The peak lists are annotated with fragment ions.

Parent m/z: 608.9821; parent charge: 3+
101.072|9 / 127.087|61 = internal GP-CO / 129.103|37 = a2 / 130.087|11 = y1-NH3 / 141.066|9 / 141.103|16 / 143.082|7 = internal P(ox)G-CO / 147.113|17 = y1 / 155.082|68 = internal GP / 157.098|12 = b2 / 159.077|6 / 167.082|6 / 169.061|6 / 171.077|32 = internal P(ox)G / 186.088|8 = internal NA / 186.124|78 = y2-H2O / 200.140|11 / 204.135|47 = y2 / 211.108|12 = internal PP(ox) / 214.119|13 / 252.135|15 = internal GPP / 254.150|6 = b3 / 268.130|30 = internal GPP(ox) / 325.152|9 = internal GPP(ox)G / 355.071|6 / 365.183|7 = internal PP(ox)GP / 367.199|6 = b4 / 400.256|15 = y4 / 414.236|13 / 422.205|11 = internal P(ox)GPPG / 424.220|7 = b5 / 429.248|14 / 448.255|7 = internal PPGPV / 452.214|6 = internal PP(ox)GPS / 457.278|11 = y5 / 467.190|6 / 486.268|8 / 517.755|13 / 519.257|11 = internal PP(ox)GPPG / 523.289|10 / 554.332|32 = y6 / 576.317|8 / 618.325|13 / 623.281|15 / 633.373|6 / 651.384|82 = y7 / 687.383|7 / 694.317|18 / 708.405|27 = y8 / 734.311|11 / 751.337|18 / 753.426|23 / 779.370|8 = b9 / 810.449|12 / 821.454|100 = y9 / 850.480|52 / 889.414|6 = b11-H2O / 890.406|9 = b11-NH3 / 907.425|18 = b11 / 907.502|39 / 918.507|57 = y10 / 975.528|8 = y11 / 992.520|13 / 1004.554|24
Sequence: VGPP(ox)GPSGNAGPP(ox)GPPGPVGK
ID confidence: 70%

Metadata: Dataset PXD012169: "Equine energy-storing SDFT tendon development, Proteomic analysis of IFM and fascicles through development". The sample analysed here came from Equus caballus. Laser capture microdissection of frozen SDFT sections; RapiGest solubilisation, trypsin digestion; UltiMate 3000 nanoLC on a 1 h gradient coupled to Q Exactive; label-free quantification in PEAKS. Sample details: material: superficial digital flexor tendon interfascicular matrix; time: 0 days (not weight-bearing). Digestion protease: trypsin. Measured on Q Exactive.